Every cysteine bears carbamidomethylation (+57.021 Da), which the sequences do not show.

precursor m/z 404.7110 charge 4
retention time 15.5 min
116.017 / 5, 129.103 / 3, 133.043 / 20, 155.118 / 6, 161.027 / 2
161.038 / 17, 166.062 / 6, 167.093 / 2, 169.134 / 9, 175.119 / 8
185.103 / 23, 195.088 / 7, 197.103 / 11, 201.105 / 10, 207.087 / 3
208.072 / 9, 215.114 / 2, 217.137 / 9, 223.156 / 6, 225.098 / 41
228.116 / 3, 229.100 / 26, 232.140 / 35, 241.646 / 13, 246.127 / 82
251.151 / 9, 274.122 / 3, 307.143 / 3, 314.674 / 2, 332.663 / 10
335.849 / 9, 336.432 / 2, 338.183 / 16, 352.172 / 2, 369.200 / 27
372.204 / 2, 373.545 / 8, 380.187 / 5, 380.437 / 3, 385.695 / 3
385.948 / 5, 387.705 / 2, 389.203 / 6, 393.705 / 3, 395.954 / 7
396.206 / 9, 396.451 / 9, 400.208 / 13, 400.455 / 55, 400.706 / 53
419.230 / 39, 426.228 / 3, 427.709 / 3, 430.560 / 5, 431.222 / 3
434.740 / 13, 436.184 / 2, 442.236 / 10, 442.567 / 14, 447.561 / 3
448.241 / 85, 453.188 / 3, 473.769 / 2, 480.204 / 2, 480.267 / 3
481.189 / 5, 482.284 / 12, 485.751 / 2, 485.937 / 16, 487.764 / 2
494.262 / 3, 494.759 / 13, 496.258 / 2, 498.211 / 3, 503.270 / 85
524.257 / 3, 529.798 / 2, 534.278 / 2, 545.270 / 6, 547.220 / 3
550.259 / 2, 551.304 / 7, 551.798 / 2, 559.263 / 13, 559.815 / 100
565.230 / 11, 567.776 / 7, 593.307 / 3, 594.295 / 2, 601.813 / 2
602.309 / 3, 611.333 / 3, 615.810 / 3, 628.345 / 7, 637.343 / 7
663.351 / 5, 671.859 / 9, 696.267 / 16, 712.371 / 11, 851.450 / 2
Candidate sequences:
  CISHLHRTELHGR (prob. 99%)
Mods: only the fixed ones
Elemental formula: C67H110N26O19S
Mass error: -0.8 ppm
Intensity explained: 76%
Backbone bonds with an ion: 12 of 12
From protein: Scaffold attachment factor B2 (SAFB2, Q14151)
Stretches of unproven order: none
Interpreted peaks:
133.043	a(1)
167.093	int(HG-28)
175.119	y(1)
185.103	y(3)^2+
195.088	int(HG)
197.103	int(SH-28)
207.087	int(SH-18)
215.114	y(2)-17
223.156	int(HL-28)
225.098	int(SH)
232.140	y(2)
241.646	y(4)^2+
246.127	a(2)
251.151	int(HL)
274.122	b(2)
314.674	y(10)^4+
335.849	y(8)^3+
336.432	y(11)^4+
338.183	int(ISH)
352.172	y(3)-17
369.200	y(3)
373.545	y(9)^3+
400.208	precursor-18^4+
400.455	precursor-17^4+
400.706	precursor-17^4+ isotope
419.230	y(10)^3+
426.228	y(7)-17^2+
434.740	y(7)^2+
448.241	y(11)^3+
480.204	b(4)-18
482.284	y(4)
485.937	y(12)^3+
494.262	y(8)-18^2+
494.759	y(8)-17^2+
498.211	b(4)
503.270	y(8)^2+
524.257	int(HRTE)
551.304	y(9)-17^2+
559.263	b(9)-17^2+
559.815	y(9)^2+
567.776	b(9)^2+
594.295	y(5)-17
611.333	y(5)
615.810	b(10)-17^2+
628.345	y(10)^2+
663.351	y(11)-17^2+
671.859	y(11)^2+
712.371	y(6)
851.450	y(7)-17

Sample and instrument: The sample was obtained from Homo sapiens. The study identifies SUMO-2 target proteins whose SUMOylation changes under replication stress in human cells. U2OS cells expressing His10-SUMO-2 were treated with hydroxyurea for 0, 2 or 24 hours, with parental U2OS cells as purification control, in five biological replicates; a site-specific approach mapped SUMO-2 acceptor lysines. Conditions of this sample: strain: U2OS; treatment: untreated; time: 0 h; extract: His10-SUMO-2 conjugate purification (denaturing). Proteolysis was carried out with trypsin. Ions fragmented via HCD.